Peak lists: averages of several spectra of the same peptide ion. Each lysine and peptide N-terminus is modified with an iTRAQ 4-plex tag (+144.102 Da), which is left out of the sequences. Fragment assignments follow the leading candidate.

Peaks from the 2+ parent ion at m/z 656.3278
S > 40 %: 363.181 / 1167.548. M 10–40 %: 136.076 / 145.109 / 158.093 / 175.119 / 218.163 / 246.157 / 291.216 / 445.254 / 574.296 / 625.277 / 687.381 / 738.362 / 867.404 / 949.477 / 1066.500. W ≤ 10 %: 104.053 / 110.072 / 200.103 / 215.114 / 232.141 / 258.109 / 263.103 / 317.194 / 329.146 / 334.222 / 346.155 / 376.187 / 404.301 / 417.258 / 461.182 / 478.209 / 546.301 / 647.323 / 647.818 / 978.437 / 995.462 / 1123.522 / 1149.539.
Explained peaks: y3 = 363.181, b4 = 574.296, y1 = 175.119, y9 = 1066.500, a1 = 218.163, y6 = 738.362, b3 = 445.254, whole tag = 145.109, b1 = 246.157, y7 = 867.404, b5 = 687.381, b7 = 949.477, y5 = 625.277, y1-NH3 = 158.093, y8 = 995.462, y2-NH3 = 215.114, y4 = 478.209, a3 = 417.258, parent-NH3^2 = 647.818, y3-NH3 = 346.155, b2 = 317.194, y2 = 232.141, parent-H2O^2 = 647.323, a4 = 546.301, y8-NH3 = 978.437, Imm-M = 104.053, LFD internal = 376.187, FD internal = 263.103, AQE internal = 329.146, QE internal = 258.109, y4-NH3 = 461.182, AQ internal = 200.103
First choice: TAQELFDMGR
ID confidence: 0.99
Elemental formula: C53[13C]3H90N15[15N]O18S
Calculated monoisotopic mass: 1310.6411 Da
Explained intensity: 80%
Cleavages seen: 9 of 9
Residues the ladder does not order: none

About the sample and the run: The sample originates from Plasmodium falciparum. Precursor fragmentation: HCD.